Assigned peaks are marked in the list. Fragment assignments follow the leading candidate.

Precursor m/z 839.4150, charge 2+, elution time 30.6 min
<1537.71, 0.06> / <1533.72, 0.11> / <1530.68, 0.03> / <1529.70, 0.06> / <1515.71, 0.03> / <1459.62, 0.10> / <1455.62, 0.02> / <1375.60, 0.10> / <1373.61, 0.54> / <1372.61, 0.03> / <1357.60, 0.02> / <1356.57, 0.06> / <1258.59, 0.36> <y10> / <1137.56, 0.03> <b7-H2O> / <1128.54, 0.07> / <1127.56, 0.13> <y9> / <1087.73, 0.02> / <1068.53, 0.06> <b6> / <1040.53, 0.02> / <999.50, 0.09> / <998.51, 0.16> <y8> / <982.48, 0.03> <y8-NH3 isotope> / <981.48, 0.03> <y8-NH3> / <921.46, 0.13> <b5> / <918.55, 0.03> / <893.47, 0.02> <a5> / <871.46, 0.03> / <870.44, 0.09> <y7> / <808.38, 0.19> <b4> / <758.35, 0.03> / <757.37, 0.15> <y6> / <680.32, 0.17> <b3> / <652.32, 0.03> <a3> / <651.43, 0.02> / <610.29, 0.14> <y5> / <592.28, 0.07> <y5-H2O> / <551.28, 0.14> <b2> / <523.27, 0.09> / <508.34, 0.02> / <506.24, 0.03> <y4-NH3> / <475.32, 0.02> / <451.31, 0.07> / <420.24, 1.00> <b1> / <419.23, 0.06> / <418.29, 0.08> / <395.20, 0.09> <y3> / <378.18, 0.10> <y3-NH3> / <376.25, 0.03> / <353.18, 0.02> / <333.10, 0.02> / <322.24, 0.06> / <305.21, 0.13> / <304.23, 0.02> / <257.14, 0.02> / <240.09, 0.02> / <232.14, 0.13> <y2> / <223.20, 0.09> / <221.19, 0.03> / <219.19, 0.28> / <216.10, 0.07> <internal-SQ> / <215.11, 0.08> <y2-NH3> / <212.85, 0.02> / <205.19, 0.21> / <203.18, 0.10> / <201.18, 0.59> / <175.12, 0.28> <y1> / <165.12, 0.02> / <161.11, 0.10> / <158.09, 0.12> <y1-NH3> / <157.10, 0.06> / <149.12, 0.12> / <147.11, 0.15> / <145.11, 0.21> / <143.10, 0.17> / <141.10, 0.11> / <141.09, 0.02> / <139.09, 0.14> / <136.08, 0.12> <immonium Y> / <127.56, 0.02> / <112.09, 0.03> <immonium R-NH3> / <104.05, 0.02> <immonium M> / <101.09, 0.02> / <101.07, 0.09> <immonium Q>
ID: (+304.21)-DMEQLFSQYGR
ID confidence: 99%
Mods: an iTRAQ 8-plex tag on the N-terminus
Chemical formula: C66[13C]7H112N19[15N]O23S
Mass error: +1.2 ppm
Explained intensity: 47%
Bond coverage: 9 of 10
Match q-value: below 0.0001
Protein's organism: Acanthochromis polyacanthus
Measured neutral mass: 1676.815 Da
Order not shown by the fragments: S7-Q8

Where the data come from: The biological material was derived from Acanthochromis polyacanthus. Whole brain proteins from AllPrep flow-through, acetone precipitated, urea lysis, trypsin digestion, Sep-Pak desalting, iTRAQ 8-plex labelling of pooled samples, SCX fractionation into 15 fractions, nanoLC-MS/MS on Q Exactive HF, positive mode, top-10 HCD, three technical replicates. The sample: material: whole brain; time: juvenile, 5 weeks old; extract: protein, tryptic peptides, SCX fractionated; mixed channels: control and elevated CO2 (short-term, long-term, inter-generational) for sensitive and tolerant parental phenotypes. Peptides were produced with trypsin as the protease. Instrument of acquisition: Q Exactive HF.